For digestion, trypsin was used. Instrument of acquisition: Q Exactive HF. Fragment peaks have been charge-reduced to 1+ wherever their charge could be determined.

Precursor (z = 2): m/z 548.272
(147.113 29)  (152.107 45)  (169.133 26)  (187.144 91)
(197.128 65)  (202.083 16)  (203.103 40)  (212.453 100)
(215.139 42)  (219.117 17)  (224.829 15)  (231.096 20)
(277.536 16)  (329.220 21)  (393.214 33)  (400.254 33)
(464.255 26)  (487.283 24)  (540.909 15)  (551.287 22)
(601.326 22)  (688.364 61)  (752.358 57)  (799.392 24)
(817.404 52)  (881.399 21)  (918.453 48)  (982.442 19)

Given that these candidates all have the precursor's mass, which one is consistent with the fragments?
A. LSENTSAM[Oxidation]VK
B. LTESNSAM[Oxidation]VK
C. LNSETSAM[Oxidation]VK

The answer is LTESNSAM[Oxidation]VK, option B.

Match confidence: 99%
Assignments: 147.113 is y1, 187.144 is a2, 197.128 is b2-H2O, 202.083 is int(SN), 203.103 is int(TE-CO), 215.139 is b2, 231.096 is int(TE), 329.220 is y3-CH4SO, 393.214 is y3, 400.254 is y4-CH4SO, 464.255 is y4, 487.283 is y5-CH4SO, 551.287 is y5, 601.326 is y6-CH4SO, 688.364 is y7-CH4SO, 752.358 is y7, 817.404 is y8-CH4SO, 881.399 is y8, 918.453 is y9-CH4SO, 982.442 is y9